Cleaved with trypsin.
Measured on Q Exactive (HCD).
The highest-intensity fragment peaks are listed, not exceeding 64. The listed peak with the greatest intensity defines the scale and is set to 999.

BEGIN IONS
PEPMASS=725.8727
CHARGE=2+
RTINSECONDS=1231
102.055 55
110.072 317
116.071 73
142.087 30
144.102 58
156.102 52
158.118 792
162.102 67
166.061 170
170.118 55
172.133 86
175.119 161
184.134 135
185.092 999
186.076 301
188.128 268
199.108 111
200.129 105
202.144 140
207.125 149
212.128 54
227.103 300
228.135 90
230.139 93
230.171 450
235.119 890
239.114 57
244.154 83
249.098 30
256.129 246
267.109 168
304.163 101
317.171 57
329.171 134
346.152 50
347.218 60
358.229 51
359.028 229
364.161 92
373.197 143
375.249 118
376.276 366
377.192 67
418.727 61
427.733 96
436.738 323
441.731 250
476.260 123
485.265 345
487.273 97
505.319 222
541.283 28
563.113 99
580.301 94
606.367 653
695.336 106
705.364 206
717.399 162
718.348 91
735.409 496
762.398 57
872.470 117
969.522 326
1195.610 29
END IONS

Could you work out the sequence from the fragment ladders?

Neutral precursor mass: 1449.731 Da, from m/z 725.8727 at charge 2+.

From a start of water plus a proton (19.018), the y ions read from the C-terminal end:
y1 376.276: +357.258 = K(+229.16)
y2 505.319: +129.043 = E
y3 606.367: +101.048 = T
y4 735.409: +129.042 = E
y5 872.470: +137.061 = H
y6 969.522: +97.052 = P
y8 1195.610: +226.088 = a gap consistent with E + P
Gap from the last y ion to MH+: 255.13 = an open gap

Starting from a proton (1.007), the b series reads from the N-terminus:
b2 185.092: +184.085 = a gap consistent with P + S
b3 256.129: +71.037 = A

Partial sequence: [gap 184.085]A[gap 226.088]PHETEK[TMT6plex].

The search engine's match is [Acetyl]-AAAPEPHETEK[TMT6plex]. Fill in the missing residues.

Gap 184.085 -> [Acetyl]-AA (184.085)
Gap 226.088 -> PE (226.095)
Peptide mass: 1449.730 Da (calculated).

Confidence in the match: 99%
Matched peaks: 185.092 -> b2; 235.119 -> internal PH; 606.367 -> y3; 735.409 -> y4; 230.171 -> tag ion; 376.276 -> y1; 485.265 -> y6^2; 969.522 -> y6; 436.738 -> y5^2; 110.072 -> Imm-H; 227.103 -> internal PE; 256.129 -> b3; 505.319 -> y2; 267.109 -> internal HE; 717.399 -> y4-H2O; 207.125 -> internal PH-CO; 476.260 -> y6-H2O^2; 872.470 -> y5; 199.108 -> internal PE-CO; 427.733 -> y5-H2O^2; 364.161 -> internal EPH; 228.135 -> a3; 239.114 -> internal HE-CO; 102.055 -> Imm-E; 346.152 -> internal EPH-H2O; 249.098 -> internal HE-H2O; 1195.610 -> y8